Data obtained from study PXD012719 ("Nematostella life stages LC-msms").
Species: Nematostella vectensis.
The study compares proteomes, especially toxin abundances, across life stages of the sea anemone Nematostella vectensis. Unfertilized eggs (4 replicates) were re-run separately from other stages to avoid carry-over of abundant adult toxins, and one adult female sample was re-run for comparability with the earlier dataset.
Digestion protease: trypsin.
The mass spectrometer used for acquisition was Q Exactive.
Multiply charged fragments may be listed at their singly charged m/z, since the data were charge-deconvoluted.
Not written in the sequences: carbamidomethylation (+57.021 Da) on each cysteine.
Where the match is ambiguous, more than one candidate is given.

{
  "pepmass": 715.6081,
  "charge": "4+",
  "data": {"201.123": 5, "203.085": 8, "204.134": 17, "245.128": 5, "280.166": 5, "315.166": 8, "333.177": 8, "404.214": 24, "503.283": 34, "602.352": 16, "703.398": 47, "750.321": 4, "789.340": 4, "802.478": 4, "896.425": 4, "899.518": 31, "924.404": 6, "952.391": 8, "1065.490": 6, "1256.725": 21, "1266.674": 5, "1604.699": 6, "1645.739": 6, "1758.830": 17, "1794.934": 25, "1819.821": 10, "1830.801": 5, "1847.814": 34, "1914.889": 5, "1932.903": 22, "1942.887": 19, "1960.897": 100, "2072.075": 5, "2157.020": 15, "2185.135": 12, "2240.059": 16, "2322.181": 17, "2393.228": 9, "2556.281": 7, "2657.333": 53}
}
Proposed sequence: AMTYAHNYLGQTDHPFLPVTVVAEGK 99%
PTMs: none | Molecular formula: C130H195N33O38S | Precursor error: -1.0 ppm | Cleavages seen: 17 of 25 | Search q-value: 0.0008 | Taxon: Nematostella vectensis | Neutral mass: 2858.403 Da | Order taken from the database: A1-M2, G10-H14, P15-F16, P18-V19, G25-K26
Fragment assignments: 204.134 is y2, 333.177 is y3, 404.214 is y4, 503.283 is y5, 602.352 is y6, 703.398 is y7, 899.518 is y9, 1256.725 is y12, 1794.934 is y17, 2185.135 is y20, 2322.181 is y21, 2393.228 is y22, 2556.281 is y23, 2657.333 is y24, 203.085 is b2, 789.340 is b7, 952.391 is b8, 1065.490 is b9, 1847.814 is b16, 924.404 is b16++, 1960.897 is b17, 2157.020 is b19, 315.166 is y3-H2O, 1830.801 is b16-NH3, 1942.887 is b17-H2O, 2240.059 is b20-H2O, 1819.821 is a16, 1932.903 is a17, 201.123 is internal-VT, 245.128 is internal-PF